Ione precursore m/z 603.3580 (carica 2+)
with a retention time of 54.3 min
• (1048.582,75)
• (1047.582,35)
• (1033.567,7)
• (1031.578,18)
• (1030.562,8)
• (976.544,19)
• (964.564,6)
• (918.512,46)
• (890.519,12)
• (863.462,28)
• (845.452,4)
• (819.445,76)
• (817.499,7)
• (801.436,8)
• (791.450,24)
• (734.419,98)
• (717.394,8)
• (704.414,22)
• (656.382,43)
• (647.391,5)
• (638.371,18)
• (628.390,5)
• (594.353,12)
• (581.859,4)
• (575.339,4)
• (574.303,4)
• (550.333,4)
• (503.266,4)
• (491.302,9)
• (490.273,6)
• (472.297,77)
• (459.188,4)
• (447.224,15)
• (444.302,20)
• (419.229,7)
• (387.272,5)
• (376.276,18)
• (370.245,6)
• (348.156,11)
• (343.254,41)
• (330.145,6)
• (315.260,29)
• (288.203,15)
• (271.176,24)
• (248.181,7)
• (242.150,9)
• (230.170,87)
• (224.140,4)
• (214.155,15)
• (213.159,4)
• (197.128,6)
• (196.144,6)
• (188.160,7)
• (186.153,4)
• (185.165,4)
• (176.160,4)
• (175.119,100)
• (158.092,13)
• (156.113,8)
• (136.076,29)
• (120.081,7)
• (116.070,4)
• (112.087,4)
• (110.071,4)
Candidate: [TMT6plex]-LEPSYVIR
Confidence in the match: possible
Not ruled out: [TMT6plex]-LEPSYVLR (possible)
Measured neutral mass: 1204.701 Da
What each peak is (best match): [(175.119, "y1"), (288.203, "y2"), (387.272, "y3"), (550.333, "y4"), (734.419, "y6"), (863.462, "y7"), (343.254, "b1"), (472.297, "b2"), (656.382, "b4"), (819.445, "b5"), (918.512, "b6"), (158.092, "y1-NH3"), (271.176, "y2-NH3"), (370.245, "y3-NH3"), (717.394, "y6-NH3"), (845.452, "y7-H2O"), (638.371, "b4-H2O"), (801.436, "b5-H2O"), (315.260, "a1"), (444.302, "a2"), (628.390, "a4"), (791.450, "a5"), (890.519, "a6"), (594.353, "precursor-H2O 2+"), (185.165, "int(VI-CO)"), (213.159, "int(VI)"), (330.145, "int(PSY-H2O)"), (348.156, "int(PSY)"), (447.224, "int(PSYV)"), (112.087, "immonium R-NH3"), (136.076, "immonium Y"), (230.170, "intact tag")]

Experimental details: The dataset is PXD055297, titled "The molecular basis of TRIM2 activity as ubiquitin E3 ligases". The study's record names Homo sapiens and Mus musculus. Sample conditions: method: TMT isobaric labelling, high pH reversed-phase fractionation, nanoLC-MS/MS DDA; fraction: fraction 11. Protease used: trypsin. Fragmentation technique: HCD.